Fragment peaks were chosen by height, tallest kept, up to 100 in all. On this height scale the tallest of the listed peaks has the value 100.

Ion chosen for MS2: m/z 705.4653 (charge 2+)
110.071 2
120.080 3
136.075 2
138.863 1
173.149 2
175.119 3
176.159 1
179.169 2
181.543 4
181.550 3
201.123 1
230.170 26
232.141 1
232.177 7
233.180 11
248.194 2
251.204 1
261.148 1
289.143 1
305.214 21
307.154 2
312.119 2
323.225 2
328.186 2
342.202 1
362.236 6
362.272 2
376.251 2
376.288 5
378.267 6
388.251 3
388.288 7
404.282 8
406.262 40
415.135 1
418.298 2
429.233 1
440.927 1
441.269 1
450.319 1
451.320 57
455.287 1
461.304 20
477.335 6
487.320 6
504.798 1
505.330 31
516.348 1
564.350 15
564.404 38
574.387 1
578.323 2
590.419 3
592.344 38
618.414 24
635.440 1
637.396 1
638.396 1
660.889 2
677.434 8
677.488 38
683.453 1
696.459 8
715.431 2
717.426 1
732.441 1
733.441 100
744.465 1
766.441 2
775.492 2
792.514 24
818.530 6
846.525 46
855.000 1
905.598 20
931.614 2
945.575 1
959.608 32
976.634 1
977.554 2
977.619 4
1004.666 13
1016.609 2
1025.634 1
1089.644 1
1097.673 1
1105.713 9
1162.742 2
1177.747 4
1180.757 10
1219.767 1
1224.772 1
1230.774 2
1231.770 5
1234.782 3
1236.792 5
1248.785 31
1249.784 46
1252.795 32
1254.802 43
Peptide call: [+304.2071]-TVLDILK[+304.2071]
Estimated probability: 80%
Other candidates: [+304.2071]-TVLDLLK[+304.2071] (20%)
Leucine and isoleucine cannot be told apart here.
Neutral mass: 1408.916 Da
Ions assigned (best match): 305.214 [intact tag]; 328.186 [int. VLD]; 342.202 [int. LDI]; 378.267 [a1]; 388.251 [y4-NH3++]; 406.262 [b1]; 441.269 [int. VLDI]; 451.320 [y1]; 455.287 [int. LDIL]; 477.335 [a2]; 487.320 [b2-H2O]; 505.330 [b2]; 564.404 [y2]; 590.419 [a3]; 618.414 [b3]; 677.488 [y3]; 696.459 [precursor-H2O++]; 715.431 [b4-H2O]; 733.441 [b4]; 775.492 [y4-NH3]; 792.514 [y4]; 818.530 [a5]; 846.525 [b5]; 905.598 [y5]; 931.614 [a6]; 959.608 [b6]; 1004.666 [y6]

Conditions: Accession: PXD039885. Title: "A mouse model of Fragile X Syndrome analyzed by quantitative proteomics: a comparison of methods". In terms of species, the sample is from Mus musculus. Proteolytic enzyme: trypsin. Mass spectrometer: Orbitrap Eclipse. Fragmentation method: HCD.